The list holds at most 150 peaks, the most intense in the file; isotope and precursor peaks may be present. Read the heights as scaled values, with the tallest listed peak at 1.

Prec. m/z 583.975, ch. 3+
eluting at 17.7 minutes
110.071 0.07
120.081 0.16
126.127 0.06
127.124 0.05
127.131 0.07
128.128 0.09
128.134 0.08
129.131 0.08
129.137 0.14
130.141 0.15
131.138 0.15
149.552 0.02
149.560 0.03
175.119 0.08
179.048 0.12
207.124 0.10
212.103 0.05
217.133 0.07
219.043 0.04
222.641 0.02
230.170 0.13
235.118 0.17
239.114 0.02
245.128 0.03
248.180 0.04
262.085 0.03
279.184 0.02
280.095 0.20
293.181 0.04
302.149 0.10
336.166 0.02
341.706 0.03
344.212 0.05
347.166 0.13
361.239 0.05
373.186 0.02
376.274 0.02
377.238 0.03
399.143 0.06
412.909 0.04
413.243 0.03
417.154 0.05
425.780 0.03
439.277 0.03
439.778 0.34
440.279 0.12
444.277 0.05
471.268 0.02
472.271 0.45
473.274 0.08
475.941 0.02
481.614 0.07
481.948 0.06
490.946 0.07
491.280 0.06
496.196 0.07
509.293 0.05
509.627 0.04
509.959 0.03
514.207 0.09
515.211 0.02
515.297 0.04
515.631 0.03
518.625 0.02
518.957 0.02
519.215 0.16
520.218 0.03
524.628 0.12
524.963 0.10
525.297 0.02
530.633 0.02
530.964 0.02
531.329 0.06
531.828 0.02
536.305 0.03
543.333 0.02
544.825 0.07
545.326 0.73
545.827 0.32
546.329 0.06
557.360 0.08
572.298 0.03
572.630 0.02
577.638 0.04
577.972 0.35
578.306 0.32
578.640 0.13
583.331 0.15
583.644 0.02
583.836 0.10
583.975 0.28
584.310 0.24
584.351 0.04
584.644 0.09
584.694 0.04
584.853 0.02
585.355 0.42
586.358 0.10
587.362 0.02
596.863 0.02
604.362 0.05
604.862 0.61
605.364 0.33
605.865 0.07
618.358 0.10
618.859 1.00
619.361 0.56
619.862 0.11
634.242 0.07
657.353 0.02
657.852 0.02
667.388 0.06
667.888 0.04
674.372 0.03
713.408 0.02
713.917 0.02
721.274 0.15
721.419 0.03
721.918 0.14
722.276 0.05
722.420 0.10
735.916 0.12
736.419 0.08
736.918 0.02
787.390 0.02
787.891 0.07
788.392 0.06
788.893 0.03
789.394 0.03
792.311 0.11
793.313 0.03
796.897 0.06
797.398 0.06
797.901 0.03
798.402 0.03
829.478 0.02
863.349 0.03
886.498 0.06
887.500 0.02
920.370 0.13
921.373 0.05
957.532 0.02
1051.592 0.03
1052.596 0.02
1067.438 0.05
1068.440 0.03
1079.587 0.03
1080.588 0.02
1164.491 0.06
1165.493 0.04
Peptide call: [+229.1629]-FSGK[+229.1629]PNFPHTC[+57.0215] (99%)
Mods: a TMT 6/10/11-plex tag on the N-terminus, a TMT 6/10/11-plex tag on K4 and carbamidomethylation on C11
Calculated mass: 1748.9074 Da
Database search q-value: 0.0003
Stretches of unproven order: S2-K4, P5-N6
Peak labels: 110.071 imm H, 120.081 imm F, 126.127 reporter, 127.124 reporter, 127.131 reporter, 128.128 reporter, 128.134 reporter, 129.131 reporter, 129.137 reporter, 130.141 reporter, 131.138 reporter, 179.048 y1+, 207.124 int PH-CO, 212.103 int PN, 217.133 int FP-CO, 230.170 whole tag, 235.118 int PH, 239.114 int HT, 245.128 int FP, 262.085 y2-H2O+, 280.095 y2+, 336.166 int PHT, 377.238 b1+, 399.143 y3-H2O+, 417.154 y3+, 439.778 b4++, 440.279 b4++ isotope, 496.196 y4-H2O+, 514.207 y4+, 515.211 y4+ isotope, 545.326 b6++, 545.827 b6++ isotope, 546.329 b6++ 2nd isotope, 577.972 precursor-H2O+++, 578.306 precursor-H2O+++ isotope, 578.640 precursor-H2O+++ 2nd isotope, 583.975 precursor+++, 584.310 precursor+++ isotope, 584.644 precursor+++ 2nd isotope, 618.859 b7++, 619.361 b7++ isotope, 619.862 b7++ 2nd isotope, 667.388 b8++, 667.888 b8++ isotope, 735.916 b9++, 736.419 b9++ isotope, 736.918 b9++ 2nd isotope

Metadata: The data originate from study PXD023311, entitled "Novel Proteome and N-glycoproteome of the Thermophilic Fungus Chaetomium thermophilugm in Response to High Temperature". The sample under study is from Thermochaetoides thermophila. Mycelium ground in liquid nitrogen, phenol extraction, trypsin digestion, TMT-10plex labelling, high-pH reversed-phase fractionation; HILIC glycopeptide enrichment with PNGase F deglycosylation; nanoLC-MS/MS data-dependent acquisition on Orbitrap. Experimental condition: strain: CGMCC 3.17990; material: mycelium; medium: CCM medium; time: 3 days growth; temperature: 30, 50 and 55 °C mixed in one TMT set; fraction: 6. The enzyme used for digestion was trypsin. Setup: Q Exactive Plus, HCD.